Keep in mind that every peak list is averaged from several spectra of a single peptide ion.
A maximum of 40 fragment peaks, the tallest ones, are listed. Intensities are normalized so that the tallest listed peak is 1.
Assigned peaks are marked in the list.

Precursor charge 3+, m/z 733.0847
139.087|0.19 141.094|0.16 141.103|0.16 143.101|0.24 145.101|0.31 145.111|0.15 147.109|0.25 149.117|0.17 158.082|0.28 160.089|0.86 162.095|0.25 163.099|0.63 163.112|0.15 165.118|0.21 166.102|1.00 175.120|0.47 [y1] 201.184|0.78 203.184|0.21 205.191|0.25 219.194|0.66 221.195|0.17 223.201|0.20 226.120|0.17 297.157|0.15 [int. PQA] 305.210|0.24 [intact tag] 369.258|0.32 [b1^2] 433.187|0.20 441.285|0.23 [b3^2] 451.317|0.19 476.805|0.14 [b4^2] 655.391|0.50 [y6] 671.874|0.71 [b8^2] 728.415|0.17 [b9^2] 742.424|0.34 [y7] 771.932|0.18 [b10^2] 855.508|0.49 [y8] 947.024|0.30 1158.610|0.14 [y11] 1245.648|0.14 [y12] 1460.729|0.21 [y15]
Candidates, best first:
* [iTRAQ8plex]-K[iTRAQ8plex]GSASSTDLSPQAIAR 99%
Chemical formula: C79[13C]14H161N27[15N]2O31
Explained intensity: 35%
Backbone bonds with an ion: 8 of 15
Protein match: Metalloprotease PmbA (pmbA, P0AFK0)
Location: 76-91
Order taken from the database: G2-S3, S6-D8, P11-A15

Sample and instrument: Sample from Escherichia coli. The experiment used HCD for fragmentation.